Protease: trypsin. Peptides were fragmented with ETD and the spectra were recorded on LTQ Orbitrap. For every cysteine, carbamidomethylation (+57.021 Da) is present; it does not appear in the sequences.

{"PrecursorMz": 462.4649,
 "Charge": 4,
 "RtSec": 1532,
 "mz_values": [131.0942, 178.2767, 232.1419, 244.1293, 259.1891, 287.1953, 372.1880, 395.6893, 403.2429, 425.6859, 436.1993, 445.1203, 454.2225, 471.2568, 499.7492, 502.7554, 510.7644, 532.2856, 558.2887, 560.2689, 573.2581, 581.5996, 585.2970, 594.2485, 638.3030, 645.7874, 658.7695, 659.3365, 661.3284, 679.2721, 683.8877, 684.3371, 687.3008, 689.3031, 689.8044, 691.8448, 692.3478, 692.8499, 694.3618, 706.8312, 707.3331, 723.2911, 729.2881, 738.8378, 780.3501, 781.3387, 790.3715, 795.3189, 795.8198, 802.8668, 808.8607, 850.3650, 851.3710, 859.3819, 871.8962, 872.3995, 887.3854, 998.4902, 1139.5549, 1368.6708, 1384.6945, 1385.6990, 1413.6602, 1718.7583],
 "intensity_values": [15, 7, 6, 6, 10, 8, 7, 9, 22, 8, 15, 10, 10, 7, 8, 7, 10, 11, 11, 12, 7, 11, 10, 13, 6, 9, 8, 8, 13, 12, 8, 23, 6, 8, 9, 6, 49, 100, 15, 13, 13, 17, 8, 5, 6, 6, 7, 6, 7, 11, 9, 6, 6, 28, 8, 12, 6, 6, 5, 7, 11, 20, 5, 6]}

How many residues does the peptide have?
It has 16 residues.

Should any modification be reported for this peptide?
Yes: oxidation on M13.

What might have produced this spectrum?
EPQVSTTTHYNHM(ox)GTK, probability 0.99

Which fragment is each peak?
131.0942 (z1), 232.1419 (z2), 244.1293 (c2), 372.1880 (c3), 425.6859 (z7^2+), 436.1993 (z4), 471.2568 (c4), 499.7492 (c9^2+), 558.2887 (c5), 573.2581 (z5), 638.3030 (c11^2+), 645.7874 (z11^2+), 659.3365 (c6), 687.3008 (z6), 689.3031 (z12^2+), 689.8044 (z12^2+ isotope), 706.8312 (c12^2+), 707.3331 (c12^2+ isotope), 738.8378 (z13^2+), 780.3501 (c13^2+), 802.8668 (z14^2+), 808.8607 (c14^2+), 850.3650 (z7), 851.3710 (z7+H), 859.3819 (c15^2+), 998.4902 (c9)

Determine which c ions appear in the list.
c2, c3, c4, c5, c6, c9, c11, c12, c13, c14 and c15.

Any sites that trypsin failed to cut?
No site was missed.

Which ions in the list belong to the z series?
z1, z2, z4, z5, z6, z7, z11, z12, z13 and z14.

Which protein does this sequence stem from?
Receptor-type tyrosine-protein phosphatase zeta (Ptprz1, B9EKR1), residues 458 to 473.